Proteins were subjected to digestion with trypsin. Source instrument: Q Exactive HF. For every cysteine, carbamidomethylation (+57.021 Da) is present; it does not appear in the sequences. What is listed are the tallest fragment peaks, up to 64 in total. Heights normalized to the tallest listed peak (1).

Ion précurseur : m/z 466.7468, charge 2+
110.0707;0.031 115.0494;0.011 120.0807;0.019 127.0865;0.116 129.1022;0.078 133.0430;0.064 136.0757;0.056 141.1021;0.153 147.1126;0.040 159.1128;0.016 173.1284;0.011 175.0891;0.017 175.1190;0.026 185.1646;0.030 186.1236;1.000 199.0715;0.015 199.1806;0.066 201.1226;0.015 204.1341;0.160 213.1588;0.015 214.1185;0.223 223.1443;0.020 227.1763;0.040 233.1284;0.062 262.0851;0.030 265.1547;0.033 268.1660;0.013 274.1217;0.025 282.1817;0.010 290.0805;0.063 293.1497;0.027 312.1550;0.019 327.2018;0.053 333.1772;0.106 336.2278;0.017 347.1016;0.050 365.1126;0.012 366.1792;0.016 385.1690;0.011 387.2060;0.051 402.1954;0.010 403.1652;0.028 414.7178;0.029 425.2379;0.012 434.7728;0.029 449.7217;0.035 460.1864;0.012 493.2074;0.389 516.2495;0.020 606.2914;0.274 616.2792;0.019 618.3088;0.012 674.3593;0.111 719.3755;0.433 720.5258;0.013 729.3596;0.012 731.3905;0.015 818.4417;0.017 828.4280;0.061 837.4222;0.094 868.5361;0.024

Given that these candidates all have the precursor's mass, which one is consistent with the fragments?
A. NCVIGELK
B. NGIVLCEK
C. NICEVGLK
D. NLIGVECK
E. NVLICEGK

E, peptide NVLICEGK. Matched b and y fragment ions: 2 for A, 2 for B, 3 for C, 2 for D and 10 for E.

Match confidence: very strong
Ion assignments:
147.1126  y1
204.1341  y2
333.1772  y3
493.2074  y4
606.2914  y5
719.3755  y6
818.4417  y7
214.1185  b2
327.2018  b3
729.3596  b6
129.1022  y1-H2O
186.1236  a2
185.1646  internal-VL-CO
199.1806  internal-LI-CO
213.1588  internal-VL
227.1763  internal-LI
262.0851  internal-CE-CO
274.1217  internal-IC
290.0805  internal-CE
347.1016  internal-CEG
387.2060  internal-LIC
403.1652  internal-ICE
460.1864  internal-ICEG
516.2495  internal-LICE
133.0430  immonium C(cam)